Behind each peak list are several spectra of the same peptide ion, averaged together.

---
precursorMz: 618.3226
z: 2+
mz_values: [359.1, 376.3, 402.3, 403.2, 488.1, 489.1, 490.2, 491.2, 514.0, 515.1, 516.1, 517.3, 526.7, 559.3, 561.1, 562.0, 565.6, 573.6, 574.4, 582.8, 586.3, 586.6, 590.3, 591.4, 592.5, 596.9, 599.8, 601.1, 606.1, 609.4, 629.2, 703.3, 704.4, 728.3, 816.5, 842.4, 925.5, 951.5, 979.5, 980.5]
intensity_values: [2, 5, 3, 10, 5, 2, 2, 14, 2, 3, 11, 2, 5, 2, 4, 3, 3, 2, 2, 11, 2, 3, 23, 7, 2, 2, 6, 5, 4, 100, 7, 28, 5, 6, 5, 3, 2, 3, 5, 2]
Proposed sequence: QQYIIVDNSR
Chance of being right: 99%
Modifications: none
Share of listed intensity explained: 73%
Peak labels: 376.3 y3, 402.3 b3-H2O, 403.2 b3-NH3, 491.2 y4, 516.1 b4-NH3, 590.3 y5, 591.4 y5 M+1, 609.4 prec-H2O++, 703.3 y6, 704.4 y6 M+1, 728.3 b6-NH3, 816.5 y7, 842.4 b7-H2O, 979.5 y8, 980.5 y8 M+1

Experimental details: Sample organism: Schizosaccharomyces pombe. Fragmentation was carried out by CID. Low-resolution MS/MS; allow 0.5 m/z on fragment masses.